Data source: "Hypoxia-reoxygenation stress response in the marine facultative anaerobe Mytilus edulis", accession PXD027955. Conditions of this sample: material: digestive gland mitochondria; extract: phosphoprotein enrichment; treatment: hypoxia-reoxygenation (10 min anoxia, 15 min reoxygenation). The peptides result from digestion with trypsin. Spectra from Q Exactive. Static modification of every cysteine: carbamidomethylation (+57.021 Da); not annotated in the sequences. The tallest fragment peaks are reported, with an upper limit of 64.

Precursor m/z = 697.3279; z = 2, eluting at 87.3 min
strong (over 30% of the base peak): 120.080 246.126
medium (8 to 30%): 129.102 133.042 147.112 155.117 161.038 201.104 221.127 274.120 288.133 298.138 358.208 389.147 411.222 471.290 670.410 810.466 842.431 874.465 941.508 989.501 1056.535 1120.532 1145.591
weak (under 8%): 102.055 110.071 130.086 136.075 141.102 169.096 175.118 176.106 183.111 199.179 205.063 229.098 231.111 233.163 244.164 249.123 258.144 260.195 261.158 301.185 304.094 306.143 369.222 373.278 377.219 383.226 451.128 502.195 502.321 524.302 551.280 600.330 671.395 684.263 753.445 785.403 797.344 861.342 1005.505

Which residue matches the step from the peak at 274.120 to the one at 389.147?
The gap is 115.027, which matches aspartate (D), residue mass 115.027.

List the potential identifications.
- CIDMGM(+15.99)PAEILK (very high, 98%)

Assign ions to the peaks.
y1 +K = 147.112, y2 +L = 260.195, y3 +I = 373.278, y4 +E = 502.321, y6 +PA = 670.410, y8 +GM(+15.99) = 874.465, y9 +M = 1005.505, y10 +D = 1120.532, b2 +CI = 274.120, b3 +D = 389.147, y1-H2O = 129.102, y1-NH3 = 130.086, y7-CH4SO = 753.445, y8-CH4SO = 810.466, y9-CH4SO = 941.508, y10-CH4SO = 1056.535, a1 = 133.042, a2 = 246.126, int PAE = 298.138, int DMG = 304.094, int PAEI = 411.222, int DMGM(+15.99) = 451.128, int PAEIL = 524.302, immonium E = 102.055

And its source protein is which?
UspA domain-containing protein (MEDL_40570, A0A8S3TEA9), residues 89 to 100.

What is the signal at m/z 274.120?
The peak at m/z 274.120 belongs to b2, i.e. the first 2 residues (CI), charge 1+.